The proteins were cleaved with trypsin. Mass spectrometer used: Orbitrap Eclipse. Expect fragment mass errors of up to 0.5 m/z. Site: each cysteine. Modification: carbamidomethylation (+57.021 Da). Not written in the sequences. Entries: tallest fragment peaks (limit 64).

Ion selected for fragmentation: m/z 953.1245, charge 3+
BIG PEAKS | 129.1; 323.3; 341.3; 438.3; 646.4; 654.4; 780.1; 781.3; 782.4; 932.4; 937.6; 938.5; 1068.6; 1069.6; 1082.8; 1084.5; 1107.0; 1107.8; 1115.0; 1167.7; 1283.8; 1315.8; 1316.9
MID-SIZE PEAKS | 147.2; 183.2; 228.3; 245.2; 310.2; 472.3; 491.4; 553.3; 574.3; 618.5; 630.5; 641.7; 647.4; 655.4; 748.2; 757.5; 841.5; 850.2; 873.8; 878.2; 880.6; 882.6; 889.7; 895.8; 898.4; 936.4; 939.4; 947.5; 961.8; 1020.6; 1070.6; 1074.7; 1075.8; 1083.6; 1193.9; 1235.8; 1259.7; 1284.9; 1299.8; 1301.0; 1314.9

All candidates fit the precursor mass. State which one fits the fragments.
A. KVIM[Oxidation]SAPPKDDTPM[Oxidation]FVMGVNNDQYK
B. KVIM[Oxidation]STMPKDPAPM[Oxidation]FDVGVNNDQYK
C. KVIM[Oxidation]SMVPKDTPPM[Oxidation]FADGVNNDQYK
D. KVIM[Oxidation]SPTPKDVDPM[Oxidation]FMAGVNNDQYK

Candidate A. Match counts for b and y ions: 20 for A, 12 for B, 11 for C and 10 for D.

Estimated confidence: probable
Matched peaks:
129.1 y1-H2O
147.2 y1
228.3 b2
310.2 y2
323.3 b3-H2O
341.3 b3
438.3 y3
553.3 y4
646.4 b6
647.4 b6 isotope
780.1 y13 2+
781.3 y6
782.4 y6 isotope
850.2 b23 3+
880.6 y7
895.8 b16 2+
936.4 y16-H2O 2+
937.6 y8
938.5 y8 isotope
947.5 prec-H2O 3+
1068.6 y9
1069.6 y9 isotope
1107.0 y19 2+
1167.7 y10
1299.8 b12
1301.0 b12 isotope
1315.8 y23 2+